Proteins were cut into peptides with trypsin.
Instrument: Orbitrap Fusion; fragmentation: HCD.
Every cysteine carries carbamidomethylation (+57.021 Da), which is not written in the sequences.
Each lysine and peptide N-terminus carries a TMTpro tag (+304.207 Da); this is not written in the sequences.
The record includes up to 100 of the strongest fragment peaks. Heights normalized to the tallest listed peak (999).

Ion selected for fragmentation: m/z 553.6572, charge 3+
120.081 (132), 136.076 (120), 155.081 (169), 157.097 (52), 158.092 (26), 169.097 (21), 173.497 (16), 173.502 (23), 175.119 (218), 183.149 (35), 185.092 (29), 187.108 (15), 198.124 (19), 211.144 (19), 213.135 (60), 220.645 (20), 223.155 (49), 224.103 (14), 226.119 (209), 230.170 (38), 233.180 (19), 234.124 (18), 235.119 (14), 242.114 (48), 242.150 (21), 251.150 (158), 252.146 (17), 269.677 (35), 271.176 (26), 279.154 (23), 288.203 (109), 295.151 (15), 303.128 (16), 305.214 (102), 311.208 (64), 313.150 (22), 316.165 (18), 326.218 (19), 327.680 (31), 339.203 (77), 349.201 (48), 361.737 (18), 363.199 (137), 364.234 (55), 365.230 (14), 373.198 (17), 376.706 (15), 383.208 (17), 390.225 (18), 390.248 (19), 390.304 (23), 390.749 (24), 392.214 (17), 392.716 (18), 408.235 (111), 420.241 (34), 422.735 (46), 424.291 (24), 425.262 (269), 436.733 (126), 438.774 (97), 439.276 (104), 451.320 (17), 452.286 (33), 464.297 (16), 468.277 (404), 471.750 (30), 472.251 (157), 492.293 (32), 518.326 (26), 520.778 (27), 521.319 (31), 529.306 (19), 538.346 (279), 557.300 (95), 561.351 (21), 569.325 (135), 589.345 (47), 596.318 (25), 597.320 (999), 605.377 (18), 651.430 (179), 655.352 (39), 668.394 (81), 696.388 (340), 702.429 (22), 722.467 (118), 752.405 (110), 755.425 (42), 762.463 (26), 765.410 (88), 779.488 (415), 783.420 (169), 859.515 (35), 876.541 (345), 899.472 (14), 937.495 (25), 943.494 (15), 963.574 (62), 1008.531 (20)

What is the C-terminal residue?
It is arginine (R).

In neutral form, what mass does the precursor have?
In daltons, 1657.950, from (m/z − 1.00728) × 3.

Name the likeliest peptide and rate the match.
1. YEVSPGALLHLR - confident, 99%

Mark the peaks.
- 175.12: y1
- 288.20: y2
- 425.26: y3
- 213.14: y3++
- 538.35: y4
- 269.68: y4++
- 651.43: y5
- 326.22: y5++
- 722.47: y6
- 361.74: y6++
- 779.49: y7
- 390.25: y7++
- 876.54: y8
- 438.77: y8++
- 963.57: y9
- 468.28: b1
- 597.32: b2
- 696.39: b3
- 783.42: b4
- 937.50: b6
- 1008.53: b7
- 158.09: y1-NH3
- 271.18: y2-NH3
- 408.24: y3-NH3
- 521.32: y4-NH3
- 762.46: y7-NH3
- 859.52: y8-NH3
- 765.41: b4-H2O
- 569.33: a2
- 668.39: a3
- 755.43: a4
- 155.08: internal-PG
- 157.10: internal-SP-CO
- 169.10: internal-VS-H2O
- 185.09: internal-SP
- 187.11: internal-VS
- 223.16: internal-LH-CO
- 224.10: internal-SPG-H2O
- 226.12: internal-PGA
- 242.11: internal-SPG
- 242.15: internal-GAL
- 251.15: internal-LH
- 313.15: internal-SPGA
- 339.20: internal-PGAL
- 364.23: internal-LLH
- 452.29: internal-PGALL
- 589.35: internal-PGALLH
- 136.08: Y immonium
- 305.21: tag ion
- 439.28: y8++ isotope

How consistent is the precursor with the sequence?
Compared with the calculated m/z (553.6565), the error amounts to +1.3 ppm.

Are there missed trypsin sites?
There are none.

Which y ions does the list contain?
y1, y2, y3, y4, y5, y6, y7, y8 and y9.

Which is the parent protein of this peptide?
Receptor-type tyrosine-protein phosphatase N2 (Ptprn2, Q63475), residues 71 to 82.